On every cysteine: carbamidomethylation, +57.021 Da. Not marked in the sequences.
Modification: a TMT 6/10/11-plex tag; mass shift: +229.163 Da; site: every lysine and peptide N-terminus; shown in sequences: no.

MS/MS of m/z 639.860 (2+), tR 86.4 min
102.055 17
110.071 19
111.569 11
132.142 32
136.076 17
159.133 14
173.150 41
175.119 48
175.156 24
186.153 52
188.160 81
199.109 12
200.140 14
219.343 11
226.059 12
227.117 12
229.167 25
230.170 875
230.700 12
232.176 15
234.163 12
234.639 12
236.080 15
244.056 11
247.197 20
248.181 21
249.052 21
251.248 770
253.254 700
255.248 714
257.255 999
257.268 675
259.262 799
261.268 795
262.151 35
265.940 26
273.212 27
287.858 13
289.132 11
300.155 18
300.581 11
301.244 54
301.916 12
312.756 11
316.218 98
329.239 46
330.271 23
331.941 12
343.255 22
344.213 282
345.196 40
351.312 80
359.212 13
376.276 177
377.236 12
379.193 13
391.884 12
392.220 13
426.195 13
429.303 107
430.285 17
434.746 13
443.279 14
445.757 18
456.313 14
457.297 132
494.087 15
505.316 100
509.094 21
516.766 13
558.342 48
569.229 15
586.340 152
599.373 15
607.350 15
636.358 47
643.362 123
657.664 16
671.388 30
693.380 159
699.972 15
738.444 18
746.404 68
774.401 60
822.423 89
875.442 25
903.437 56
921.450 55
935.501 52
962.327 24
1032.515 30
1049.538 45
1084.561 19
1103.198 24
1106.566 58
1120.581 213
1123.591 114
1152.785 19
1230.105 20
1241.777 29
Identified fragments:
- y1, 376.276
- y2, 505.316
- y3, 636.358
- y4, 693.380
- y5, 822.423
- y6, 935.501
- b1, 344.213
- b2, 457.297
- b3, 586.340
- b4, 643.362
- b5, 774.401
- b6, 903.437
- a1, 316.218
- a2, 429.303
- a3, 558.342
- a5, 746.404
- imm(E), 102.055
- intact tag, 230.170
Putative peptide: NLEGMEK - 99%
PTMs: only the fixed ones; Theoretical neutral mass: 1277.7055 Da; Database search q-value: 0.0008; Protein match: Synaptosomal-associated protein (MGAL_10B074898, A0A8B6G963); Protein's organism: Mytilus galloprovincialis; Neutral mass: 1277.705 Da; Residues whose order the peaks leave open: none

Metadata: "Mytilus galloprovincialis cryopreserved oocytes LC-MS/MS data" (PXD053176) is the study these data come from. Organism: Mytilus galloprovincialis. Recorded for this sample: material: oocytes; multiplexed conditions: seawater control, DMSO 1.5 M, ethylene glycol 1.5 M, each cryoprotectant with flash freezing or monitored slow freezing; fraction: 4. Digestion was done with trypsin. The instrument was LTQ Orbitrap Elite.